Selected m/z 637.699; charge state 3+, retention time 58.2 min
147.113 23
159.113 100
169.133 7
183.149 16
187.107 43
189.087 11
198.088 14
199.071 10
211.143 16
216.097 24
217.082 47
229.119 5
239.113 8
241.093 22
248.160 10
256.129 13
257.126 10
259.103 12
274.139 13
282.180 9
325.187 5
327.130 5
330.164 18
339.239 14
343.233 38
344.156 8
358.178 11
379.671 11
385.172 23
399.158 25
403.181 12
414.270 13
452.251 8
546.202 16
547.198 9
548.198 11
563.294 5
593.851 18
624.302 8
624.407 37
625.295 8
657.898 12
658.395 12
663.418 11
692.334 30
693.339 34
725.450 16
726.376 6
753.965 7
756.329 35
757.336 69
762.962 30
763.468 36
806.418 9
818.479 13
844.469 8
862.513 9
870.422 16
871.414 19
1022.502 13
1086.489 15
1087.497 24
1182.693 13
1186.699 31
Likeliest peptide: [Carbamyl]-SQQPLKPQVHTPIAPVK [15%]; alternatively SQQPLK[Carbamyl]PQVHTPIAPVK [10%]; alternatively other [75%]
Localization is not certain.
Fragment matches, assuming the first:
| m/z | ion |
|---|---|
| 147.113 | y1 |
| 241.093 | b2-H2O |
| 259.103 | b2 |
| 282.180 | PIA internal |
| 325.187 | PQV internal |
| 339.239 | PLK internal |
| 343.233 | y3 |
| 414.270 | y4 |
| 563.294 | PQVHT internal |
| 593.851 | y11++ |
| 624.407 | y6 |
| 657.898 | y12++ |
| 658.395 | y12++ 13C |
| 663.418 | PLKPQV internal |
| 725.450 | y7 |
| 753.965 | y14-H2O++ |
| 762.962 | y14++ |
| 763.468 | y14++ 13C |
| 818.479 | y15-NH3++ |
| 862.513 | y8 |
| 1186.699 | y11 |

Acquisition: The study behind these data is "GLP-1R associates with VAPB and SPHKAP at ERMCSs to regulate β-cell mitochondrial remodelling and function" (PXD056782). The analysed material came from Rattus norvegicus. The proteins were cleaved with trypsin. Instrument used: Q Exactive. Fragmentation used: HCD.